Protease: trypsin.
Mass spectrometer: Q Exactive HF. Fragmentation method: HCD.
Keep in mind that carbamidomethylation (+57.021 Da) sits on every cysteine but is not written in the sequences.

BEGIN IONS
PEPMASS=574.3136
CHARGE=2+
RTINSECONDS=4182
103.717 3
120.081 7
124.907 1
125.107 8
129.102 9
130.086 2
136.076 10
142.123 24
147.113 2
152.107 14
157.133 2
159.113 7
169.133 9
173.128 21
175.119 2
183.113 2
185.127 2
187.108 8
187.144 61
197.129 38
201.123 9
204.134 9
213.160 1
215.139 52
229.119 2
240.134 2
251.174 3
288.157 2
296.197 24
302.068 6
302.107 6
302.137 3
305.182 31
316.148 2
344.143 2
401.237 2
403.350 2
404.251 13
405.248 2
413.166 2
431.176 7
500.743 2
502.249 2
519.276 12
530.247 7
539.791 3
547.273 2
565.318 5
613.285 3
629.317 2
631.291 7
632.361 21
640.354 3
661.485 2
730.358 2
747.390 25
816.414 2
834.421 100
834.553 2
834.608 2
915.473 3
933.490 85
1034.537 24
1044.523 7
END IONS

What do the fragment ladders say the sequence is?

The neutral mass of the precursor (m/z 574.3136, 2+) is 1146.613 Da.

Start at 19.018 (water plus a proton) and follow the y series from the C-terminus:
y1 147.113: +128.095 = K
y2 204.134: +57.021 = G
y3 305.182: +101.048 = T
y4 404.251: +99.069 = V
y5 519.276: +115.025 = D
y6 632.361: +113.085 = L/I
y7 747.390: +115.029 = D
y8 834.421: +87.031 = S
y9 933.490: +99.069 = V
y10 1034.537: +101.047 = T
Final y -> MH+: 113.08 = L/I

The b series is read from the N-terminus and starts from a proton (1.007):
b2 215.139: +214.132 = perhaps L/I + T (order unknown)
b(n) 401.237: +186.098 = perhaps W, or S + V (order unknown)

The match is the peptide LTVSDLDVTGK. Its calculated mass is 1146.613 Da. The ladders do not distinguish L from I.

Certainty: near certain, 99%
Annotated peaks:
- 147.113: y1+
- 204.134: y2+
- 305.182: y3+
- 404.251: y4+
- 519.276: y5+
- 632.361: y6+
- 747.390: y7+
- 834.421: y8+
- 933.490: y9+
- 1034.537: y10+
- 215.139: b2+
- 401.237: b4+
- 129.102: y1-H2O+
- 130.086: y1-NH3+
- 187.108: y2-NH3+
- 288.157: y3-NH3+
- 502.249: y5-NH3+
- 730.358: y7-NH3+
- 816.414: y8-H2O+
- 915.473: y9-H2O+
- 197.129: b2-H2O+
- 296.197: b3-H2O+
- 187.144: a2+
- 173.128: TV-CO internal
- 183.113: TV-H2O internal
- 201.123: TV internal
- 229.119: DL internal
- 302.137: VSD internal
- 316.148: SDL internal
- 344.143: DLD internal
- 431.176: SDLD internal